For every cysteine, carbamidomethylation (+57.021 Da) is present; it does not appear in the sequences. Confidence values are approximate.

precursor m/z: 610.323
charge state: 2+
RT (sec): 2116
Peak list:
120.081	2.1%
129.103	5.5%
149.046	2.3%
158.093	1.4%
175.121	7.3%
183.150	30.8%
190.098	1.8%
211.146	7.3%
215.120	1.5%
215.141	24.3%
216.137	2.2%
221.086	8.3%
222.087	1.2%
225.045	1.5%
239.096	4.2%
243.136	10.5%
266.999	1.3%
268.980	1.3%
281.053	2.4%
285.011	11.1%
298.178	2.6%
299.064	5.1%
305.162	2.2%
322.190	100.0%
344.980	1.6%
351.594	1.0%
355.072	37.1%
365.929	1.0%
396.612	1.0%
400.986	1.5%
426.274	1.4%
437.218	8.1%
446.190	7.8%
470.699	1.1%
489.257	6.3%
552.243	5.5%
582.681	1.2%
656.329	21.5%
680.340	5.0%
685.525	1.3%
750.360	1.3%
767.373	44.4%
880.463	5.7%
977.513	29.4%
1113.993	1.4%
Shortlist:
* IQ[+0.9840]PISKDDFR (confidence 0.99)
Modified residues: deamidation on Q2 | Bonds covered: 8 of 9 | From protein: Acetyl-coenzyme A thioesterase (ACOT12, Q8WYK0) | Protein positions: 303-312 | Measured neutral mass: 1218.631 Da
Labelled peaks:
ion	m/z
y1	175.12
y2	322.19
y3	437.22
y4	552.24
y5	680.34
y6	767.37
y7	880.46
y8	977.51
y8^2	489.26
b2	243.14
y1-17	158.09
y2-17	305.16
a2	215.14
int. PI-28	183.15
int. PI	211.15
int. SK	216.14
int. PIS	298.18
int. PISK	426.27
int. SKDD	446.19
int. PISKDD	656.33
imm. F	120.08

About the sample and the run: This sample is of Homo sapiens origin. Proteins were subjected to digestion with trypsin. Which fragmentation method? HCD.